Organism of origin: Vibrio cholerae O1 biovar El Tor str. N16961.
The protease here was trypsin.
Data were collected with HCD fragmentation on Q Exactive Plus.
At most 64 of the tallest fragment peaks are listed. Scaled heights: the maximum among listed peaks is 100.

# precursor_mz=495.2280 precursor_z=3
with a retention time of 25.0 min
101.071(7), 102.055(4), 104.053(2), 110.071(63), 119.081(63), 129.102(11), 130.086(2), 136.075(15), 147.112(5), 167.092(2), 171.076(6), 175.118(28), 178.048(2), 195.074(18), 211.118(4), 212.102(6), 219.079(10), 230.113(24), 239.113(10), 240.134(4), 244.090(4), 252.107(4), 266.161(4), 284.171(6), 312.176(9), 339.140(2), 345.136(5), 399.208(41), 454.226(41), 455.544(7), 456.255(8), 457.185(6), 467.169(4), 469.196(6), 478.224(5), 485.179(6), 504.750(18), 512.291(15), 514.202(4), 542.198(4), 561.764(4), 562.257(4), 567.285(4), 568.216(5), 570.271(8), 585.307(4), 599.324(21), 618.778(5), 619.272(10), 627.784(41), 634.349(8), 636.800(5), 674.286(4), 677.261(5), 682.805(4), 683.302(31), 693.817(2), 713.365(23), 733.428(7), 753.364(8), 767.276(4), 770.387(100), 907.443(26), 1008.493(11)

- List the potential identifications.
  TQDMTHGNSLSHR [secure]

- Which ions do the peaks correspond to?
  770.39 y7, 110.07 H immonium, 627.78 y11++, 454.23 y8++, 399.21 y3, 683.30 y12-NH3++, 175.12 y1, 907.44 y8, 230.11 b2, 713.37 y6, 599.32 y5, 504.75 y9++, 512.29 y4, 1008.49 y9, 239.11 int(TH), 619.27 y11-NH3++, 312.18 y2, 753.36 y7-NH3, 570.27 y10++, 101.07 Q immonium, 212.10 b2-H2O, 485.18 int(DMTH), 618.78 y11-H2O++, 345.14 b3, 682.81 y12-H2O++, 211.12 int(TH-CO), 244.09 int(QD), 104.05 M immonium

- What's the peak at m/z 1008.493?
  The ion observed at m/z 1008.493 is y9. It represents the last 9 residues (THGNSLSHR), charge 1+.